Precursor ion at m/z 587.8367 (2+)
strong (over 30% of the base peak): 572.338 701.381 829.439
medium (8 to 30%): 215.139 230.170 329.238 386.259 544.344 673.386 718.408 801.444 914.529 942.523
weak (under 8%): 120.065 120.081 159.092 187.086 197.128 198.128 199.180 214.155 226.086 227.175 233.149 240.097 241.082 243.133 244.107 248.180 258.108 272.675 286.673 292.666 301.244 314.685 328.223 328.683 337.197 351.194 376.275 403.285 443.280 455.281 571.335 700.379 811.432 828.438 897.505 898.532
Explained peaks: 120.07 y1; 233.15 y2; 329.24 b1; 386.26 b2; 572.34 b3; 701.38 b4; 829.44 b5; 942.52 b6; 215.14 y2-H2O; 328.22 y3-H2O; 811.43 b5-H2O; 301.24 a1; 544.34 a3; 673.39 a4; 801.44 a5; 914.53 a6; 199.18 int(LL-CO); 227.18 int(LL); 240.10 int(EQ-H2O); 244.11 int(GW); 258.11 int(EQ); 159.09 imm W; 230.17 whole tag
Peptide call: (tmt)-VGWEQLLT (secure, 99%)
Precursor mass error: -0.7 ppm | Share of listed intensity explained: 81% | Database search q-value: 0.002 | Termini: one end was not made by the enzyme

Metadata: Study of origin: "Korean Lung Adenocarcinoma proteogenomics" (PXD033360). Species: Homo sapiens. Experimental condition: material: lung tissue; clinical group: never-smoker lung adenocarcinoma without EGFR or ALK alteration; extract: tryptic peptides, high-pH reversed-phase fraction, global proteome; fraction: 7. Enzyme used for proteolysis: trypsin. Spectra from Q Exactive, fragmentation method HCD.